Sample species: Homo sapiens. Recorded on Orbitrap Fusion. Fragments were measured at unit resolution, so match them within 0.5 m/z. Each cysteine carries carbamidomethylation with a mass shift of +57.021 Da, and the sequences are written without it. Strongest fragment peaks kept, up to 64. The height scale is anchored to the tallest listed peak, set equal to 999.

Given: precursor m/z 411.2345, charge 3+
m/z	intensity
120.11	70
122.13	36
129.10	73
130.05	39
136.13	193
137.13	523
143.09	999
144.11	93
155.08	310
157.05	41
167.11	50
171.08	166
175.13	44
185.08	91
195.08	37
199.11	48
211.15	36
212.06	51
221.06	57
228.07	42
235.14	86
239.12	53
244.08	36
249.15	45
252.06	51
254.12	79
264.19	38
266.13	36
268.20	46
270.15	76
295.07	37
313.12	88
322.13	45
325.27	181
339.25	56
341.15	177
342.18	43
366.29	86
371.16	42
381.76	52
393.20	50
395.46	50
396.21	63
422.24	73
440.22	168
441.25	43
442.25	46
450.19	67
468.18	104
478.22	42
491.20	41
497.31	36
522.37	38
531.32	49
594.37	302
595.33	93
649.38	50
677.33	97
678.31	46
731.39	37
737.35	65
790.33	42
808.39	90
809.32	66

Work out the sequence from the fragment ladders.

The precursor is at m/z 411.2345, its charge is 3+, and its neutral mass is 1230.682 Da.

y series, C-terminal end first, starting from the mass of water plus a proton (19.018):
y? 155.08: +136.06 = a stretch of undetermined residues
y? 254.12: +99.04 = V
y? 325.27: +71.15 = A
y? 396.21: +70.94 = A
y? 497.31: +101.10 = T
y? 594.37: +97.06 = P
y? 731.39: +137.02 = H
Delta (MH+ - last y): 500.30 = a stretch of undetermined residues

Stepping through the b ions from the N-terminus, beginning from a proton (1.007):
b2 171.08: +170.07 = possibly A + V, or G + L/I (order not shown)
b3 228.07: +56.99 = G

Given the precursor mass, the b ion at 228.07 and the y ion at 731.39 break bonds that are 273.24 apart: possibly C(+57.02) + L/I, or S + W (order not shown)

These singly charged ions give only part of the sequence: [170.07]G[273.24]HPTAAV[136.06].

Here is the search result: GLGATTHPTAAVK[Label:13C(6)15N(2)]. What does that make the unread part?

Gap 170.07 -> GL (170.106)
Gap 273.24 -> ATT (273.132)
Gap 136.06 -> K[Label:13C(6)15N(2)] (136.109)
The whole peptide comes to 1230.681 Da, against 1230.682 measured.

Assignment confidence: 0.99
Interpreted peaks:
mz,ion
137.13,y1-H2O
143.09,a2
155.08,y1
171.08,b2
228.07,b3
254.12,y2
325.27,y3
366.29,y7++
396.21,y4
497.31,y5
531.32,y11++
594.37,y6
595.33,y6 M+1
731.39,y7
808.39,a9